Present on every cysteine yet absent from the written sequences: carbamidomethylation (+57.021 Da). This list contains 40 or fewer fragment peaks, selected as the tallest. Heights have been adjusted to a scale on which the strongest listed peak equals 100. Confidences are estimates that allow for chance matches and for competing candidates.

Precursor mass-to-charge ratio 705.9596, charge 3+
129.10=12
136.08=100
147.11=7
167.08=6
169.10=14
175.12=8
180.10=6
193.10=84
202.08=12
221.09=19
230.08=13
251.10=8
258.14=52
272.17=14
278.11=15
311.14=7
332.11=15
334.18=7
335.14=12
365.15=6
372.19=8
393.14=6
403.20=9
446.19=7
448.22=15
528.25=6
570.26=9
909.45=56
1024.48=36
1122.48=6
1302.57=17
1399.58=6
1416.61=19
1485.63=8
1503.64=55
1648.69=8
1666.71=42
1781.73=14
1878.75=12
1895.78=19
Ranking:
  GYNDYSNYDDSSSGYRPR (99%)
Mods: none; Chemical formula: C89H122N26O35; Theoretical neutral mass: 2114.8566 Da; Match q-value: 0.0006; Neutral mass: 2114.857 Da; Stretches of unproven order: G1-Y2, S11-R16
Peak labels: 136.08 = imm Y; 175.12 = y1; 193.10 = a2; 202.08 = internal-SN; 221.09 = b2; 230.08 = internal-ND; 251.10 = internal-YS; 272.17 = y2; 278.11 = internal-YN; 335.14 = b3; 365.15 = internal-YSN; 393.14 = internal-YND; 403.20 = y7-NH3^2; 570.26 = y10^2; 909.45 = y8; 1024.48 = y9; 1122.48 = y10-NH3; 1302.57 = y11; 1399.58 = y12-NH3; 1416.61 = y12; 1485.63 = y13-H2O; 1503.64 = y13; 1648.69 = y14-H2O; 1666.71 = y14; 1781.73 = y15; 1878.75 = y16-NH3; 1895.78 = y16

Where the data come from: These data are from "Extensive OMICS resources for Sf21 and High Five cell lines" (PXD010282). The study covers Spodoptera frugiperda and Trichoplusia ni. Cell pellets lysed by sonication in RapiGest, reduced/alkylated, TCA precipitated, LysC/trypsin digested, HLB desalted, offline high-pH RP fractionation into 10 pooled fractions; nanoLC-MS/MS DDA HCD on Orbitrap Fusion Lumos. Conditions of this sample: strain: Sf21; material: cells; extract: tryptic peptides, high pH reversed-phase prefractionated; method: MaxQuant Andromeda peak list, HCD FTMS. Cleaved with trypsin. The peak lists were processed by MaxQuant, which moves fragments of known charge to their 1+ m/z.